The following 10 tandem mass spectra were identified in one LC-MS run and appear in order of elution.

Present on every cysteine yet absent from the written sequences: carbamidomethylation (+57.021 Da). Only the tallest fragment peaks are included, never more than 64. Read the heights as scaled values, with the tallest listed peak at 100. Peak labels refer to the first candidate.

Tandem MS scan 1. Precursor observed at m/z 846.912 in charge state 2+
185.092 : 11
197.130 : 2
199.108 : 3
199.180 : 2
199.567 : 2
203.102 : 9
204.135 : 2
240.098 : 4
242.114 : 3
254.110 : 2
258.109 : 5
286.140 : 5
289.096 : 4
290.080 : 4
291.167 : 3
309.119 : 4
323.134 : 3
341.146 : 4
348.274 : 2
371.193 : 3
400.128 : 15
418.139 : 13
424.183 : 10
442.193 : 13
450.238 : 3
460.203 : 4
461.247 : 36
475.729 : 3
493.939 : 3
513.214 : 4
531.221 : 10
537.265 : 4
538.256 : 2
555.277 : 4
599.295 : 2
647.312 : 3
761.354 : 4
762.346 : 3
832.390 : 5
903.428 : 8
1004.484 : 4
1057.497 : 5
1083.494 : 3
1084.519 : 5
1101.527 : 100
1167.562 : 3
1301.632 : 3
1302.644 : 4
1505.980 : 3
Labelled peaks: y5 (461.247), y7 (647.312), y8 (761.354), y9 (832.390), y10 (903.428), y11 (1004.484), y12 (1101.527), y14 (1301.632), b2 (203.102), y13-NH3++ (599.295), b2-H2O (185.092), b3-H2O (286.140), b5-H2O (460.203), int. PT (199.108), y14 M+1 (1302.644)
Suggested sequence: TTTSSIPTAANADSGAAR with an M+1 precursor
How sure: confident, 99%
Protein match: EF-hand domain-containing protein (LMXM_08_29_1170, E9ALV6); Location: 171-188; Order not shown by the fragments: T3-S4, S5-I6, A12-D13, S14-R18

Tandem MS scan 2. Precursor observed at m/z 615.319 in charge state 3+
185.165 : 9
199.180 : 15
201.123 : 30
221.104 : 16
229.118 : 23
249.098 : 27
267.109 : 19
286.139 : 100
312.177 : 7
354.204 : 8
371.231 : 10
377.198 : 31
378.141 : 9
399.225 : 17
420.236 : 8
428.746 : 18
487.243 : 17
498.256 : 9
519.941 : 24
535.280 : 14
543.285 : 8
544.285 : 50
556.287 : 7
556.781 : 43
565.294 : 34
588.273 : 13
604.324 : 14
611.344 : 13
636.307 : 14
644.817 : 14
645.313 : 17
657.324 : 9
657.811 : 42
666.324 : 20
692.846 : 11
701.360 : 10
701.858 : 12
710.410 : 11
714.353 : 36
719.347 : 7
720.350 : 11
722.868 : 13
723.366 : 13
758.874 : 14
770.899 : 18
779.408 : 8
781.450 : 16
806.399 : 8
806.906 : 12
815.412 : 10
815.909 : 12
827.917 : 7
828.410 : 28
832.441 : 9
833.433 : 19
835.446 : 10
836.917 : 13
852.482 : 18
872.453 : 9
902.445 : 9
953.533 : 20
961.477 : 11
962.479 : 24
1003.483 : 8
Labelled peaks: y5 (544.285), y7++ (428.746), y10++ (565.294), y12++ (666.324), y13++ (722.868), y14++ (779.408), y14+++ (519.941), y15++ (836.917), b3 (286.139), b4 (399.225), b15++ (806.399), y7-NH3++ (420.236), y10-H2O++ (556.287), y10-NH3++ (556.781), y12-H2O++ (657.324), y12-NH3++ (657.811), y14-NH3++ (770.899), y15-H2O++ (827.917), y15-NH3++ (828.410), a4 (371.231), int. LS (201.123), int. LD (229.118), y13++ M+1 (723.366), b15++ M+1 (806.906)
Suggested sequence: GLDLLSDSGERRPNTGR with an M+1 precursor
How sure: confident, 99%
Protein match: Flagellum targeting protein kharon1 (LMXM_36_5850, E9AU20); Location: 37-53; Order not shown by the fragments: G1-L2, S6-D7, S8-E10, P13-T15, G16-R17

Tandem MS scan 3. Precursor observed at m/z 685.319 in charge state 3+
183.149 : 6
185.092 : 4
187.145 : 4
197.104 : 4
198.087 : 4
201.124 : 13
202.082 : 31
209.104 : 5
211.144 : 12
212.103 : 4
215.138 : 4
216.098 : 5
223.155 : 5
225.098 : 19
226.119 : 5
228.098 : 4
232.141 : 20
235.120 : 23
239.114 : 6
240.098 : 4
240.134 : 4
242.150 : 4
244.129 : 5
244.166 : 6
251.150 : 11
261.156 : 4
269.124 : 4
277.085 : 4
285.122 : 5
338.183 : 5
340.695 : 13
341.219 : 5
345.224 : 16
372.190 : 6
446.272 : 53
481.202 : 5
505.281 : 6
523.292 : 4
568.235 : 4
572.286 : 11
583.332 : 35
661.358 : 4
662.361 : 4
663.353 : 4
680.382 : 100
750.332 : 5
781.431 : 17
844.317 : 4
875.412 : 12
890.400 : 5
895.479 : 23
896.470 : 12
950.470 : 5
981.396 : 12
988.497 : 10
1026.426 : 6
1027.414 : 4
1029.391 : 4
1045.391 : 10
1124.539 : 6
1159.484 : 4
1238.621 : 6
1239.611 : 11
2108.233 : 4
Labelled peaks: y2 (232.141), y3 (345.224), y4 (446.272), y5 (583.332), y6 (680.382), y6++ (340.695), y7 (781.431), y8 (895.479), y11 (1238.621), b2 (202.082), b9 (1045.391), y6-NH3 (663.353), b3-CH4SO (285.122), b9-CH4SO (981.396), int. TI-CO (187.145), int. SH-CO (197.104), int. NT-H2O (198.087), int. TI (215.138), int. NT (216.098), int. HL-CO (223.155), int. SH (225.098), int. PH (235.120), int. HT (239.114), int. HL (251.150), int. M[Oxidation]E (277.085), int. SHL (338.183), int. HLDD (481.202)
Suggested sequence: SNM[Oxidation]ESHLDDLNTPHTIGR with an M+1 precursor
How sure: fairly confident, 95%
Protein match: Flagellum targeting protein kharon1 (LMXM_36_5850, E9AU20); Location: 487-504; Order not shown by the fragments: S1-N2, M3-L7, G17-R18

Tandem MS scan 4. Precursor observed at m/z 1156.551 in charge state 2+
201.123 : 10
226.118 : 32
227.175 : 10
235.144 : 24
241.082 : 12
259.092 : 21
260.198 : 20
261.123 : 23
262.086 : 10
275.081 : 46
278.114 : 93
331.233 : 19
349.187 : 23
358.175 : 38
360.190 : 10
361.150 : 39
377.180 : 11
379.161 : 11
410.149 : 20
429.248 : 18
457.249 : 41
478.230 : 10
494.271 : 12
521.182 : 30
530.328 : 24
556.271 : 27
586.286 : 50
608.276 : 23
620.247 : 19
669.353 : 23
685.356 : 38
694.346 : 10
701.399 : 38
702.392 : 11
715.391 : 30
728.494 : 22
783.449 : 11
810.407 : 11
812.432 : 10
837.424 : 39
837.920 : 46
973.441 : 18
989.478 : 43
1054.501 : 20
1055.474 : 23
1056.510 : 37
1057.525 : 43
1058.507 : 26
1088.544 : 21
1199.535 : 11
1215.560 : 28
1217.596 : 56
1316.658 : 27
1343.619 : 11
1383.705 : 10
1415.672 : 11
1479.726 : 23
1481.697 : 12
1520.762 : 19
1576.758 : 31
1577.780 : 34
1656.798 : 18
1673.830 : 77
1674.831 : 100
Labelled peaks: y2 (260.198), y3 (331.233), y5 (530.328), y7 (701.399), y9 (989.478), y10 (1088.544), y11 (1217.596), y12 (1316.658), y13 (1479.726), y14 (1576.758), y15 (1673.830), y15++ (837.424), b3 (278.114), b4 (377.180), b5 (478.230), y8-NH3 (812.432), y15-NH3 (1656.798), b6-H2O (620.247), a4 (349.187), int. PPY (358.175), int. PYV (360.190), int. PPYVE (586.286), int. PPYVEV (685.356), y15++ M+1 (837.920), y15 M+1 (1674.831)
Suggested sequence: GGYVTCPPYVEVCQGNAQAIK with an M+1 precursor
How sure: confident, 99%
Protein match: Leishmanolysin (LMXM_10_0470, E9AN57); Location: 553-573; Order not shown by the fragments: G1-Y3, C13-Q14, G15-N16, A17-Q18, I20-K21

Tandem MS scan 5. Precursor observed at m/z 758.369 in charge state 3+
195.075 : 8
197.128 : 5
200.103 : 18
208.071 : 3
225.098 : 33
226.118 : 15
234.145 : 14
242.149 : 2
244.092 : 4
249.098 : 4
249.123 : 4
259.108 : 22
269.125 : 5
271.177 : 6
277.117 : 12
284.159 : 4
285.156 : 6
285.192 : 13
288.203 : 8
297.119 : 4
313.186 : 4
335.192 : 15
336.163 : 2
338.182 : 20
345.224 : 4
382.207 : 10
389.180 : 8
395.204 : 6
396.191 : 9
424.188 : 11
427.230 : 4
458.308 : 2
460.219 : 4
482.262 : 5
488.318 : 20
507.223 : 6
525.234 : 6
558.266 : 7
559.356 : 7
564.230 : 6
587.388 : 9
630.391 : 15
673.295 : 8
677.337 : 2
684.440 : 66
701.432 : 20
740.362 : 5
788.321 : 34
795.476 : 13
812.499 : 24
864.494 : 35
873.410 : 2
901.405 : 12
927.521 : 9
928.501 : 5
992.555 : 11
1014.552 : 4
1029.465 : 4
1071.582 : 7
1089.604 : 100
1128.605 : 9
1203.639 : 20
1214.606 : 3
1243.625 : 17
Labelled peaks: y2 (288.203), y4 (488.318), y5 (587.388), y6 (684.440), y7 (812.499), y8 (927.521), y9 (1014.552), y10 (1071.582), y11 (1128.605), y12 (1243.625), b2 (225.098), b3 (338.182), b4 (395.204), b5 (558.266), b6 (673.295), b7 (788.321), b8 (901.405), b9 (1029.465), y2-NH3 (271.177), y5-H2O++ (285.192), y7-NH3 (795.476), y13-H2O++ (677.337), b10-NH3++ (564.230), a8 (873.410), int. PV (197.128), int. QP (226.118), int. LQ (242.149), int. QN[Deamidated] (244.092), int. PVS (284.159)
Suggested sequence: SHIGYDDLQN[Deamidated]GGSDQPVSLLR with an M+1 precursor
How sure: fairly confident, 90%
Protein match: Paraflagellar rod protein (LMXM_07_0310, E9AL41); Location: 36-56; Order not shown by the fragments: S1-H2, S18-L19, L20-R21

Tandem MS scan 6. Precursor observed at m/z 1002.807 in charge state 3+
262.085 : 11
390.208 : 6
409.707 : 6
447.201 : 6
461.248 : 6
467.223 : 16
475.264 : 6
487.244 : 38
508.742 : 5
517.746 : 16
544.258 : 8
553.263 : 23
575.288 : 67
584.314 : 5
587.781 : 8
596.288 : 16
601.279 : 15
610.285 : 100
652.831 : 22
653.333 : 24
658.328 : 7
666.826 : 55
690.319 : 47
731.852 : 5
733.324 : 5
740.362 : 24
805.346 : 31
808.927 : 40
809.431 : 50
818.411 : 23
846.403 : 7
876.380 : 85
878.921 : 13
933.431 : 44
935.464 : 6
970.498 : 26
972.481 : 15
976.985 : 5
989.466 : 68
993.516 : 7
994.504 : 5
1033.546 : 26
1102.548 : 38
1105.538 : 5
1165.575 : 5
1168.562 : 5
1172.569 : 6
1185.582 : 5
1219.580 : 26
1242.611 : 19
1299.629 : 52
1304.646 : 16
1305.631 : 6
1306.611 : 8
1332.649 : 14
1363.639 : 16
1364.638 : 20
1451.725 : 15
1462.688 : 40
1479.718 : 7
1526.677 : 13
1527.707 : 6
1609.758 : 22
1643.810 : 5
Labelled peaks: y4 (390.208), y5 (461.248), y6 (575.288), y7 (690.319), y8 (805.346), y9 (876.380), y10 (989.466), y11 (1102.548), y13 (1306.611), y14 (1363.639), y15 (1526.677), b4 (487.244), b7 (818.411), b7++ (409.707), b8 (933.431), b8++ (467.223), b9++ (517.746), b10 (1105.538), b10++ (553.263), b11 (1219.580), b11++ (610.285), b12 (1332.649), b12++ (666.826), b13 (1479.718), b13++ (740.362), b16++ (878.921), y12-CH4SO (1185.582), y13-CH4SO (1242.611), y14-CH4SO (1299.629), y16-CH4SO (1609.758), b9-H2O++ (508.742), b10-H2O++ (544.258), b11-H2O++ (601.279), b13-NH3 (1462.688), b13-NH3++ (731.852), a12 (1304.646), a13 (1451.725), int. GGM[Oxidation] (262.085), int. PPHD (447.201), y14 M+1 (1364.638)
Suggested sequence: GLCRPPHDTANLFYGGM[Oxidation]LLADDNAGSAR with an M+1 precursor
How sure: confident, 99%
Protein match: Flagellum targeting protein kharon1 (LMXM_36_5850, E9AU20); Location: 338-365; Order not shown by the fragments: G1-R4, P5-H7, G25-R28

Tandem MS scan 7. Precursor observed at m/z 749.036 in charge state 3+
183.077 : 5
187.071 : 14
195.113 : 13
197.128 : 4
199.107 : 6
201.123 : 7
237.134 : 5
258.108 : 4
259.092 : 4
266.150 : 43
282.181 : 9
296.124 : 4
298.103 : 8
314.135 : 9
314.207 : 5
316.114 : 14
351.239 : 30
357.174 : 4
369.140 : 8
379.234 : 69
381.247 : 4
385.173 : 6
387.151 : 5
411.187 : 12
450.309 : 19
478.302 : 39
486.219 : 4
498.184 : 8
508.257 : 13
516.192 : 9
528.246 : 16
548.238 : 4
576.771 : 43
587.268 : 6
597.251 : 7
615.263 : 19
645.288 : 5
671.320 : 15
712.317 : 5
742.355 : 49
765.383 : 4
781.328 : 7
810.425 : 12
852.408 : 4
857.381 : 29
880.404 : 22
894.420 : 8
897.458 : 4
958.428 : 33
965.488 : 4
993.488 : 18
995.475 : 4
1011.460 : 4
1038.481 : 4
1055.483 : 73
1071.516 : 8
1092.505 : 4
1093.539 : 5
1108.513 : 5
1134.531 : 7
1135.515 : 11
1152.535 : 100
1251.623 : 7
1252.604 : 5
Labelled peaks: y4 (508.257), y5 (671.320), y6 (742.355), y7 (857.381), y8 (958.428), y9 (1055.483), y9++ (528.246), y10 (1152.535), y10++ (576.771), b3 (258.108), b4 (387.151), b5 (516.192), b6 (615.263), b7 (712.317), b9 (880.404), b10 (993.488), y10-H2O (1134.531), y10-NH3 (1135.515), b2-H2O (183.077), b4-H2O (369.140), b5-H2O (498.184), b6-H2O (597.251), a6 (587.268), a9 (852.408), a10 (965.488), int. GE (187.071), int. PP (195.113), int. VP (197.128), int. PT (199.107), int. EE (259.092), int. PPA (266.150), int. PAI (282.181), int. PTD-H2O (296.124), int. GEE-H2O (298.103), int. PTD (314.135), int. GEE (316.114), int. PPAI (379.234), int. PAIV (381.247), int. PTDA (385.173), int. PPTD (411.187), int. PPAIV (478.302), int. PTDAY (548.238), int. PPTDAY (645.288)
Suggested sequence: EAGEEVPPAIVPPTDAYTTMR with an M+1 precursor
How sure: confident, 99%
Protein match: DM10 domain-containing protein (LMXM_27_0870, E9AYY9); Location: 193-213; Order not shown by the fragments: E1-G3, P8-A9, T18-R21

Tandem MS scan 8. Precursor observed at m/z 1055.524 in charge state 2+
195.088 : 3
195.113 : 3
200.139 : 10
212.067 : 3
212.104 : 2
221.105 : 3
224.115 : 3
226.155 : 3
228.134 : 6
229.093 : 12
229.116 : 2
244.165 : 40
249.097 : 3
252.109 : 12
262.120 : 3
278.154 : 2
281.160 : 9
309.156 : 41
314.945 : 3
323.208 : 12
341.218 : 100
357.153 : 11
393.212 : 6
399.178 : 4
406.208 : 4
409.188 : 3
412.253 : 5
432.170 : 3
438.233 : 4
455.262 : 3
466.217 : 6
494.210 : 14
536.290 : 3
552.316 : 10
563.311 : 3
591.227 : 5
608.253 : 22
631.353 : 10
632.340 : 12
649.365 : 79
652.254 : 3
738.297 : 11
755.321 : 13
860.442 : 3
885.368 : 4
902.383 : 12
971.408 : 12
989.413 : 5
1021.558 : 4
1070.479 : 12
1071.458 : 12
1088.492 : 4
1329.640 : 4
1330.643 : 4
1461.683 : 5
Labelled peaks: y2 (244.165), y3 (341.218), y4 (455.262), y5 (552.316), y6 (649.365), y10 (1021.558), b2 (229.093), b3 (357.153), b4 (494.210), b5 (608.253), b6 (755.321), b7 (902.383), b8 (989.413), b9 (1088.492), b12 (1329.640), y2-H2O (226.155), y3-H2O (323.208), y4-NH3 (438.233), y6-NH3 (632.340), b2-NH3 (212.067), b5-NH3 (591.227), b6-NH3 (738.297), b7-NH3 (885.368), b8-H2O (971.408), b9-H2O (1070.479), b9-NH3 (1071.458), a4 (466.217), int. PP (195.113), int. PN (212.104), int. HN-CO (224.115), int. HN (252.109), int. NF (262.120), int. PPN (309.156), int. HNF (399.178), int. PPNP (406.208), int. NFF (409.188), b12 M+1 (1330.643)
Suggested sequence: NNQHNFFSVIAGMPPNPPK with an M+1 precursor
How sure: confident, 99%
Protein match: Heat shock protein-like protein (LMXM_31_1940, E9B2X2); Location: 121-139; Order not shown by the fragments: I10-G12, P18-K19

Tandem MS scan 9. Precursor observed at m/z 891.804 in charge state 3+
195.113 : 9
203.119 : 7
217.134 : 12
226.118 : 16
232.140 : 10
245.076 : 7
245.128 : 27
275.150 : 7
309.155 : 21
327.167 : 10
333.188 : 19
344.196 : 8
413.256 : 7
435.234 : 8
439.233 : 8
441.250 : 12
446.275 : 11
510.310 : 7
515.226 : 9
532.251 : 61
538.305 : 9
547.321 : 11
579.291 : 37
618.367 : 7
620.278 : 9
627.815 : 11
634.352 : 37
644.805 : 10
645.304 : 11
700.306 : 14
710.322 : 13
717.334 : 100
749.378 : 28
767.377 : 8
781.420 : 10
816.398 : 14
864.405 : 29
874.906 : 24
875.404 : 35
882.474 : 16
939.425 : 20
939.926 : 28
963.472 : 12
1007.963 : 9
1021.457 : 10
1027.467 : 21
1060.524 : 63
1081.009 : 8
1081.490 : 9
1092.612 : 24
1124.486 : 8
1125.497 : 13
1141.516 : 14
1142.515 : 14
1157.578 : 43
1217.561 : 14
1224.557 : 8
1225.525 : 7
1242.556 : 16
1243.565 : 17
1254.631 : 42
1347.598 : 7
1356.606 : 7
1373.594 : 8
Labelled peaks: y5 (620.278), y6 (717.334), y7 (816.398), y8 (963.472), y9 (1060.524), y10 (1157.578), y10++ (579.291), y11 (1254.631), y11++ (627.815), b3 (333.188), b4 (446.275), b5 (547.321), b6 (618.367), b7 (781.420), b8 (882.474), b10 (1092.612), y6-NH3 (700.306), b10-NH3++ (538.305), int. PP (195.113), int. PF-CO (217.134), int. PGA (226.118), int. PF (245.128), int. PGAT (327.167), int. PFV (344.196), int. PPPF (439.233), int. PPFV (441.250)
Suggested sequence: KFGITAYTPIPGATPPPFVPPCSTR with an M+1 precursor
How sure: confident, 99%
Protein match: DM10 domain-containing protein (LMXM_27_0870, E9AYY9); Location: 372-396; Order not shown by the fragments: K1-G3, P9-I10, P11-T14, P21-R25

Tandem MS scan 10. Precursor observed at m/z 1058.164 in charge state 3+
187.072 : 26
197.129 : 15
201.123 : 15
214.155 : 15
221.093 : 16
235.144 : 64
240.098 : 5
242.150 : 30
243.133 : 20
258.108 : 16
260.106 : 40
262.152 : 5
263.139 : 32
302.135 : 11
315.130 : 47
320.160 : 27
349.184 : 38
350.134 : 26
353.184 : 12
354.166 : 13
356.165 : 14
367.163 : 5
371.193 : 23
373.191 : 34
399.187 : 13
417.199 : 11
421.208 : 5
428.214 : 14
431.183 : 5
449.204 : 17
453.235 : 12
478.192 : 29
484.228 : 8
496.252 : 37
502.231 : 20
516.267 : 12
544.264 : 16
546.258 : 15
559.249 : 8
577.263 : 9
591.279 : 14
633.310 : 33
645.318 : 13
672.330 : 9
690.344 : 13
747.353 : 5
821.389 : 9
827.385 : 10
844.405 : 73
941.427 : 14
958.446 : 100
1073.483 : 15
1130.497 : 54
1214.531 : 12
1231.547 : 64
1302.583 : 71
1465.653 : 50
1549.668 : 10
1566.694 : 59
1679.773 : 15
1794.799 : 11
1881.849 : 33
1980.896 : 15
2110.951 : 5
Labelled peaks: y2 (262.152), y3 (349.184), y4 (496.252), y5 (633.310), y6 (747.353), y7 (844.405), y8 (958.446), y9 (1073.483), y10 (1130.497), y11 (1231.547), y12 (1302.583), y13 (1465.653), y14 (1566.694), y15 (1679.773), y16 (1794.799), y17 (1881.849), y17++ (941.427), y18 (1980.896), b2 (263.139), b3 (320.160), b4 (449.204), b5 (577.263), b6 (690.344), b7 (821.389), y7-NH3 (827.385), y11-NH3 (1214.531), y14-NH3 (1549.668), b5-H2O (559.249), b6-H2O (672.330), a2 (235.144), a4 (421.208), int. GE (187.072), int. QL-CO (214.155), int. YG (221.093), int. EQ-H2O (240.098), int. QL (242.150), int. LE (243.133), int. EQ (258.108), int. MQ (260.106), int. VSD (302.135), int. GEQ (315.130), int. YGE (350.134), int. EQL-H2O (353.184), int. EQL (371.193), int. QLM (373.191), int. SDIT (417.199), int. GEQL (428.214), int. YGEQ (478.192), int. EQLM (502.231)
Suggested sequence: VYGEQLMQLEVSDITYATGDNPNHFSSR with an M+1 precursor
How sure: confident, 98%
Protein match: Uncharacterized protein (LMXM_34_5080, E9B734); Location: 45-72; Order not shown by the fragments: V1-Y2, Q8-E10, S27-R28

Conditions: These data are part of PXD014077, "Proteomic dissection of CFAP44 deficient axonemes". organism=Leishmania mexicana MHOM/GT/2001/U1103. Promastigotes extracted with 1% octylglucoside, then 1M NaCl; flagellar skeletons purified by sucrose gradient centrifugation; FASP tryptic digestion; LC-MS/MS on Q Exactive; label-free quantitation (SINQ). Sample conditions: strain: MHOM/GT/2001/U1103 Cas9 T7; material: flagellar skeletons (axonemes) of promastigotes; genotype: parental (Cas9 T7); extract: detergent- and salt-insoluble flagellar skeleton fraction. The proteins had been digested by trypsin. The instrument was Q Exactive, and the fragmentation method was HCD.